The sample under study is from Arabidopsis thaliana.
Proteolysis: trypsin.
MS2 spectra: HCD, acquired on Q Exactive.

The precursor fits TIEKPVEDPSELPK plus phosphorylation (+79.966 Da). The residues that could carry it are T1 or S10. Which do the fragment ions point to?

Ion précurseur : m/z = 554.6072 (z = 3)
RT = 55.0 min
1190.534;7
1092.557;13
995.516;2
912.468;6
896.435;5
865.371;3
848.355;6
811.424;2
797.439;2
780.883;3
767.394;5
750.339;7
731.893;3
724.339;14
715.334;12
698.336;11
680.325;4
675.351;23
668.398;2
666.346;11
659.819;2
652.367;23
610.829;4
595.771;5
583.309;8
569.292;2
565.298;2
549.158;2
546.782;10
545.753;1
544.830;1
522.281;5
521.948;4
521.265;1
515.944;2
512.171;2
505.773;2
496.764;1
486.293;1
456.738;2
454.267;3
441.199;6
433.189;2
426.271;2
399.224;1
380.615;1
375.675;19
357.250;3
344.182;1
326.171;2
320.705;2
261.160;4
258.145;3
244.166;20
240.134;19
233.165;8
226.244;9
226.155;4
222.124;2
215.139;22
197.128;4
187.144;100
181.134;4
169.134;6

Fits S10, not T1: b2 at 215.139, y6^2+ at 375.675 and y12^2+ at 724.339. The location is S10: TIEKPVEDPS(ph)ELPK.

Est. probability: 99%
Annotated peaks:
- 187.144: a2
- 197.128: b2-H2O
- 215.139: b2
- 226.155: y2-H2O
- 240.134: int. EK-H2O
- 244.166: y2
- 258.145: int. EK
- 326.171: b3-H2O
- 344.182: b3
- 357.250: y3
- 375.675: y6^2+
- 399.224: b7^2+
- 433.189: y7^2+
- 441.199: int. PVED
- 454.267: b4-H2O
- 456.738: b8^2+
- 486.293: y4
- 521.948: precursor-H3PO4^3+
- 522.281: precursor-H3PO4^3+ 13C
- 546.782: y10-H3PO4^2+
- 595.771: y10^2+
- 610.829: y11-H3PO4^2+
- 652.367: y6-H3PO4
- 659.819: y11^2+
- 668.398: b6
- 675.351: y12-H3PO4^2+
- 715.334: y12-H2O^2+
- 724.339: y12^2+
- 731.893: y13-H3PO4^2+
- 750.339: y6
- 767.394: y7-H3PO4
- 780.883: y13^2+
- 797.439: b7
- 865.371: y7
- 896.435: y8-H3PO4
- 912.468: b8
- 1092.557: y10-H3PO4
- 1190.534: y10